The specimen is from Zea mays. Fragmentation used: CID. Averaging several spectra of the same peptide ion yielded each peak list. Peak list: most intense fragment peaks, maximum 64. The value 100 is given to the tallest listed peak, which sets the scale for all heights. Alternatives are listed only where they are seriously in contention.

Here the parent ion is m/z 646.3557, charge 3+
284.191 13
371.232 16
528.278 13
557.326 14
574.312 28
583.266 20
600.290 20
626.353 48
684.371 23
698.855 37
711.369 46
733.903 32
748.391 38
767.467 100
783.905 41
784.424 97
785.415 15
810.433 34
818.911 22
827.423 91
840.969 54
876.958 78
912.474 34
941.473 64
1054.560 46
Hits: {"IAVSAVDNIIMVHQIDAK": "very strong, 99%"}
Formula: C85H145N23O26S; Calculated mass: 1936.0452 Da; Intensity explained: 56%
Fragment annotation:
284.191  b3
574.312  y5
698.855  y12^2
711.369  y6
748.391  y13^2
783.905  y14^2
810.433  y7
818.911  y15-17^2
827.423  y15^2
876.958  y16^2
912.474  y17^2
941.473  y8
1054.560  y9